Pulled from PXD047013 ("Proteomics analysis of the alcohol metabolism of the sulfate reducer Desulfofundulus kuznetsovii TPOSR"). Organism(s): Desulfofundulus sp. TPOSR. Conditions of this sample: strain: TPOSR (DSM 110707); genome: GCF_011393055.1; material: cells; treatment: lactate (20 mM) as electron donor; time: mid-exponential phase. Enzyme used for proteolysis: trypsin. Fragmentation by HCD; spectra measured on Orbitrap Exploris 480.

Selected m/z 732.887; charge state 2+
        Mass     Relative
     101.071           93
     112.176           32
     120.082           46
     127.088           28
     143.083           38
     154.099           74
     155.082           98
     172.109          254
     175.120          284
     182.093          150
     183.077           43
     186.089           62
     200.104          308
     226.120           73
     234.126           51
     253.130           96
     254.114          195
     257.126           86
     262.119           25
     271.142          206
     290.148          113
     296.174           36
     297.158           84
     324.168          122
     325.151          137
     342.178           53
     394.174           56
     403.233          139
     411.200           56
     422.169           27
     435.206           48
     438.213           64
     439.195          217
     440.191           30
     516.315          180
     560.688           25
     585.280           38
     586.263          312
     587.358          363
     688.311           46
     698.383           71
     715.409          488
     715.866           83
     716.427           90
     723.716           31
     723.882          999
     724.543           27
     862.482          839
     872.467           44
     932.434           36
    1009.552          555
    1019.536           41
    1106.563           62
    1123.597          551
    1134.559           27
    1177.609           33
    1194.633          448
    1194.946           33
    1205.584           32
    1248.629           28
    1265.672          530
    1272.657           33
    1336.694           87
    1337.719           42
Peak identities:
a1	101.071
Imm-F	120.082
internal AA	143.083
a2	172.109
y1	175.120
b2-H2O	182.093
b2-NH3	183.077
internal AN	186.089
b2	200.104
internal NF-CO	234.126
b3-H2O	253.130
b3-NH3	254.114
internal AAN	257.126
internal NF	262.119
b3	271.142
y2	290.148
b4-H2O	324.168
b4-NH3	325.151
b4	342.178
y3	403.233
b5-H2O	438.213
b5-NH3	439.195
y4	516.315
b6-H2O	585.280
b6-NH3	586.263
y5	587.358
y6-NH3	698.383
y6	715.409
p-H2O 2+	723.882
y7	862.482
b9-NH3	932.434
y8	1009.552
y9-NH3	1106.563
y9	1123.597
y10-NH3	1177.609
y10	1194.633
y11	1265.672
y12	1336.694
Proposed peptide: QAAANFFQALLDR [almost certain]
Modified residues: none | Theoretical neutral mass: 1463.7521 Da | Matched intensity: 87% | Backbone bonds with an ion: 12 of 12 | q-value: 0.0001 | Protein match: Formate dehydrogenase subunit beta (SAMN02745219_00997, A0A1M6DTW8) | Residues: 15-27 | Precursor neutral mass: 1463.759 Da